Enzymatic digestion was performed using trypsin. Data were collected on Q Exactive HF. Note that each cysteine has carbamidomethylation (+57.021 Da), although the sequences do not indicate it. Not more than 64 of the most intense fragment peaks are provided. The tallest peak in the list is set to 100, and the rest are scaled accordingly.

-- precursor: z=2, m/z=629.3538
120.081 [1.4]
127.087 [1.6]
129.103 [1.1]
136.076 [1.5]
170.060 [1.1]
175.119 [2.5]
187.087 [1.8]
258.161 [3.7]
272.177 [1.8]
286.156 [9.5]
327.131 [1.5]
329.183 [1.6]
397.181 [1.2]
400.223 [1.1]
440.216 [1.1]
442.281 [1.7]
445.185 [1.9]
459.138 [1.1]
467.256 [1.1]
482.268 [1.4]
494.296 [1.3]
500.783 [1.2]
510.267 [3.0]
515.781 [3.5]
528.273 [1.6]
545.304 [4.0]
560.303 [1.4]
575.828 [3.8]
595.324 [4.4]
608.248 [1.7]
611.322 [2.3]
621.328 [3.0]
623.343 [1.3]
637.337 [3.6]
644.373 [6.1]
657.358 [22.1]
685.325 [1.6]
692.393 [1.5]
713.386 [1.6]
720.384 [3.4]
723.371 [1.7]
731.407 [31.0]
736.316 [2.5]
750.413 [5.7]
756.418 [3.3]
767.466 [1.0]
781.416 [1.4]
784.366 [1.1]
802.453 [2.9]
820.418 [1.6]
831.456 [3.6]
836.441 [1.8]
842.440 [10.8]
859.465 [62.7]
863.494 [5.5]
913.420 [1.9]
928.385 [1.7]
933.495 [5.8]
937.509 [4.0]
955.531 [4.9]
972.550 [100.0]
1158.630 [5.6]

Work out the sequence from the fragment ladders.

Precursor: m/z 629.3538; charge: 2+; neutral mass: 1256.693 Da.

Reading from the C-terminal end, the y series starts at water plus a proton (19.018):
y1 175.119: +156.101 = R
y 545.304: +370.185 = an open gap
y 644.373: +99.069 = V
y 731.407: +87.034 = S
y 859.465: +128.058 = Q
y 972.550: +113.085 = L/I
y 1158.630: +186.080 = W
Subtracting the last y ion from MH+: 99.07 = V

The steps fix VWLQSV(370.185 Da)R, where a mass stands for residues that they leave open. Mass does not tell L from I, so L stands for either.

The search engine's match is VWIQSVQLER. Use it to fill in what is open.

The gap of 370.185 is QLE, calculated 370.185.
Calculated mass 1256.688 Da; observed 1256.693 Da.

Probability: 99%
Fragment matches: y1+ (175.119), a2+ (258.161), b2+ (286.156), int(IQS) (329.183), y3-NH3+ (400.223), b4-NH3+ (510.267), y4-NH3+ (528.273), y4+ (545.304), y5+ (644.373), y6+ (731.407), y7-NH3+ (842.440), y7+ (859.465), b8-NH3+ (937.509), y8-NH3+ (955.531), y8+ (972.550), y9+ (1158.630)